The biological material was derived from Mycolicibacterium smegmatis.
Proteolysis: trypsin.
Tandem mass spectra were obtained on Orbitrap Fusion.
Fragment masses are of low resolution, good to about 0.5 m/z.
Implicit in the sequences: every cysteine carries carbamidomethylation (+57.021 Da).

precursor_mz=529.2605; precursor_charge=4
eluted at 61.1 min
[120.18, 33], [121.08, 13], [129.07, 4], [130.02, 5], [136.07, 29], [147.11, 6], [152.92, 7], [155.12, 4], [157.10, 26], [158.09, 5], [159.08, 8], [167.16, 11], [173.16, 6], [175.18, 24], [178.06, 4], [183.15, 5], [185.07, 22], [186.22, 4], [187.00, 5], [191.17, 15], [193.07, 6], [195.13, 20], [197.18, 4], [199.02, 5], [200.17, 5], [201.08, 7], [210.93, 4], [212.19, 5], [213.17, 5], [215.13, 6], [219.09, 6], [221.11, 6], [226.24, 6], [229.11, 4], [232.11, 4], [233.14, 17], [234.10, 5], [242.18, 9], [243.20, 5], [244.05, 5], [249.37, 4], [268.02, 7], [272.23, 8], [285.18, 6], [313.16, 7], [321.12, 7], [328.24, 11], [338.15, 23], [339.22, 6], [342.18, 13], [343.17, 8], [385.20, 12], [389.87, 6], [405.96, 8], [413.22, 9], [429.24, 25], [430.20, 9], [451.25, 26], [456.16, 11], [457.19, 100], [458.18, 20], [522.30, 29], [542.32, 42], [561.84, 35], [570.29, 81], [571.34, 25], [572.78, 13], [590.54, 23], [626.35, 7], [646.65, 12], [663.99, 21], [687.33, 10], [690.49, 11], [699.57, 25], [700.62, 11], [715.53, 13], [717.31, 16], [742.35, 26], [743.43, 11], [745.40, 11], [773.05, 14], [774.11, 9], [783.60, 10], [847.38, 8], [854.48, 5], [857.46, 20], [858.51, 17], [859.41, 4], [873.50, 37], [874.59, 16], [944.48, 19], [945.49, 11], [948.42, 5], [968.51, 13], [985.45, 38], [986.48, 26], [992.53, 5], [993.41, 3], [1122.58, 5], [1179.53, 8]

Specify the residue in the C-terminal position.
Arginine (R).

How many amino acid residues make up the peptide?
19 residues in total.

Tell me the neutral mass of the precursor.
The neutral mass is 2113.013 Da, from (m/z − 1.00728) × 4.

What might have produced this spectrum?
RGGGELFAFGHQDGYALYR (0.99)

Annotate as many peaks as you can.
457.19 b5; 570.29 b6; 542.32 a6; 985.45 y8; 561.84 y9++; 120.18 immonium F; 136.07 immonium Y; 522.30 y4; 742.35 y6; 451.25 y3; 986.48 y8 isotope; 157.10 y1-H2O; 571.34 b6 isotope; 699.57 y12++; 429.24 a5 or y7++; 175.18 y1; 338.15 y2; 663.99 y11++; 857.46 y7; 458.18 b5 isotope; 717.31 b7; 773.05 y13++; 715.53 b14++; 328.24 b4; 743.43 y6 isotope; 690.49 y12-H2O++; 1179.53 y10; 321.12 y2-NH3; 226.24 y3++; 1122.58 y9; 992.53 b10; 197.18 b2-NH3; 229.11 b5++; 129.07 a1; 993.41 b10 isotope

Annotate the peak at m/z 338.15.
m/z 338.15 represents y2, namely the last 2 residues (YR), charge 1+.

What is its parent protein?
Enhanced intracellular survival protein (MSMEG_3513, A0QY29), residues 205 to 223.

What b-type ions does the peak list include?
b4, b5, b6, b7, b10 and b14.